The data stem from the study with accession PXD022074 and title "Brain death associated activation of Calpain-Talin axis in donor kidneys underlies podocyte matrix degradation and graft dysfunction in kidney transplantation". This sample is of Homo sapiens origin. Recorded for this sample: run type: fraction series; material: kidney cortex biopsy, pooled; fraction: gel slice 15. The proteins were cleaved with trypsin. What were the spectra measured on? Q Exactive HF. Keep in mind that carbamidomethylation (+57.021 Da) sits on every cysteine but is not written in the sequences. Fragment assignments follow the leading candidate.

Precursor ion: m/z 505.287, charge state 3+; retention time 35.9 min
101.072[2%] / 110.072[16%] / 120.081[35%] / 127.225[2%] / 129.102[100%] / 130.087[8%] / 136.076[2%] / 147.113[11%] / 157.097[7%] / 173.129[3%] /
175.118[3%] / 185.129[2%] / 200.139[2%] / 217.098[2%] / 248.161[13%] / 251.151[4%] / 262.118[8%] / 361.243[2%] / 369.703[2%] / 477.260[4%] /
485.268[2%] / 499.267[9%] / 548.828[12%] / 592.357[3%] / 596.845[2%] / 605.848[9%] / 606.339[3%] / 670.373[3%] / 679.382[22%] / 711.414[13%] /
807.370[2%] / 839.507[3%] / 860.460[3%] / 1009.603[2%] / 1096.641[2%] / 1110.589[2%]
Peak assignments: {"110.07": "H immonium", "120.08": "F immonium", "129.10": "a2", "130.09": "y1-17", "147.11": "y1", "157.10": "b2", "248.16": "y2", "251.15": "HL internal", "262.12": "FN internal", "361.24": "y3", "548.83": "y11^2", "596.85": "y12-18^2", "605.85": "y12^2", "670.37": "y13-18^2", "679.38": "y13^2", "711.41": "y7", "839.51": "y8", "860.46": "b9", "1009.60": "y10", "1096.64": "y11"}
Suggested sequence: GVFNSGLKGGVHLTK, probability 0.99
PTMs: none
Calculated mass: 1512.8413 Da
Backbone bonds with an ion: 10 of 14
From protein: Succinate--CoA ligase [GDP-forming] subunit beta, mitochondrial (SUCLG2, Q96I99)
Organism: Homo sapiens
Measured neutral mass: 1512.839 Da
Residues the ladder does not order: G1-V2, G6-L7, G10-H12